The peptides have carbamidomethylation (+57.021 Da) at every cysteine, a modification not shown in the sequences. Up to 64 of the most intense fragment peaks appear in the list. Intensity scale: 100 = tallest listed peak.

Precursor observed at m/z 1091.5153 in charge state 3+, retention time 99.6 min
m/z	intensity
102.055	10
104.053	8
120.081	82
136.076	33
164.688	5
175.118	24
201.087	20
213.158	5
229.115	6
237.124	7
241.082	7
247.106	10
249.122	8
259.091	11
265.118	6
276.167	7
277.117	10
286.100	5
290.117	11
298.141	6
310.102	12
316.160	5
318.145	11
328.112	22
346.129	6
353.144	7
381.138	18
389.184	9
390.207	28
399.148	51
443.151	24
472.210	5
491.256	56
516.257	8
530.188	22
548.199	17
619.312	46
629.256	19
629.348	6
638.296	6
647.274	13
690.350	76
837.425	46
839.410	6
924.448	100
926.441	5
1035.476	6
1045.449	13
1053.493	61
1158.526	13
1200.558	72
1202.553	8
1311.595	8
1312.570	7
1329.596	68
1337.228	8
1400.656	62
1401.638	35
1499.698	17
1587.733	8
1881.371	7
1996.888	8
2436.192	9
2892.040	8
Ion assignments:
  175.118 y_1+ +R
  276.167 y_2+ +T
  390.207 y_3+ +N
  491.256 y_4+ +T
  619.312 y_5+ +Q
  690.350 y_6+ +A
  837.425 y_7+ +F
  924.448 y_8+ +S
  1053.493 y_9+ +E
  1200.558 y_10+ +F
  1329.596 y_11+ +E
  1499.698 y_13+ +VA
  259.091 b_2+ +EE
  548.199 b_5+ +SAM
  647.274 b_6+ +V
  237.124 y_4-H2O++
  1035.476 y_9-H2O+
  1311.595 y_11-H2O+
  1312.570 y_11-NH3+
  241.082 b_2-H2O+
  328.112 b_3-H2O+
  399.148 b_4-H2O+
  530.188 b_5-H2O+
  629.256 b_6-H2O+
  1045.449 b_10-H2O+
  1158.526 b_11-H2O+
  102.055 a_1+
  201.087 internal-AE
  213.158 internal-VL
  247.106 internal-YT-H2O
  249.122 internal-TF
  265.118 internal-YT
  277.117 internal-EF
  290.117 internal-SAM
  389.184 internal-SAMV
  104.053 immonium M
  120.081 immonium F
  136.076 immonium Y
Top candidate: EESAMVLTDSLVYTFSVAEFESFAQTNTR
Estimated confidence: 99%
Other candidates: none close
Modified residues: none; Calculated mass: 3271.5231 Da; Backbone bonds with an ion: 15 of 28; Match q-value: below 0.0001; Observed mass: 3271.524 Da; Order not shown by the fragments: S3-M5, L7-S16, V17-A18

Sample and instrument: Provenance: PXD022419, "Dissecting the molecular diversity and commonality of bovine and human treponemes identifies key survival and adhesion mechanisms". The peptides come from proteins digested with trypsin. Source instrument: Q Exactive.